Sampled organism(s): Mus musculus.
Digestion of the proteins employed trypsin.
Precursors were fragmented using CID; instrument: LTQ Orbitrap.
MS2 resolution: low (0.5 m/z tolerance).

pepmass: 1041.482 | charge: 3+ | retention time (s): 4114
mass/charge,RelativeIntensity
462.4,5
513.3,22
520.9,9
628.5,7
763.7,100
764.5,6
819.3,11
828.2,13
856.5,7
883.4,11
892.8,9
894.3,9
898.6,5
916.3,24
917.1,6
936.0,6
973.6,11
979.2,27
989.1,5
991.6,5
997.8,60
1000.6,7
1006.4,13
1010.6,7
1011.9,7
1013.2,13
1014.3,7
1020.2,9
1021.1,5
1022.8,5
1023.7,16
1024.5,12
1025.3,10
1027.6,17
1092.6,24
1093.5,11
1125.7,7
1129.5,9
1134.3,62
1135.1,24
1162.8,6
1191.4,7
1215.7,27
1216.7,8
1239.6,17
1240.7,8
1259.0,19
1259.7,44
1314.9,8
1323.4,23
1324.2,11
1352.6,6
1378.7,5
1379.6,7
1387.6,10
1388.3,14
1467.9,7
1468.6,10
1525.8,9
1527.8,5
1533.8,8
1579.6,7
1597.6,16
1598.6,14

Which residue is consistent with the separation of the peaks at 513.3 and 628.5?
The observed gap, 115.2, agrees with the residue mass of aspartate (D), 115.0.

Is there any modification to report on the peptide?
Yes, report carbamidomethylation on C3.

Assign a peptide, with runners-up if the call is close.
{"GMC(cam)EQSYWSPLEEPPYQSPLDDPLRK": "almost certain, 99%"}

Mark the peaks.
{"y4": 513.3, "y9 2+": 520.9, "y5": 628.5, "y13 2+": 763.7, "y14 2+": 828.2, "y15-H2O 2+": 883.4, "y15 2+": 892.8, "y24 3+": 979.2, "y17 2+": 997.8, "b9": 1129.5, "y19 2+ or b19 2+": 1134.3, "y20 2+": 1215.7, "y21 2+": 1259.0, "y22 2+": 1323.4, "y23-H2O 2+": 1378.7, "y23 2+": 1387.6, "y24 2+": 1467.9, "b12": 1468.6, "y13": 1525.8, "b13-H2O": 1579.6, "b13": 1597.6, "b13 13C": 1598.6}

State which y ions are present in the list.
y4, y5, y9, y13, y14, y15, y17, y20, y21, y22, y23 and y24.

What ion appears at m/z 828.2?
The m/z 828.2 peak is y14 2+, meaning the last 14 residues (EPPYQSPLDDPLRK), charge 2+.

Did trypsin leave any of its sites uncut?
The number of missed sites is 1: after R25.

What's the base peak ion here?
The ion y13 2+ accounts for m/z 763.7: the last 13 residues (PPYQSPLDDPLRK), charge 2+.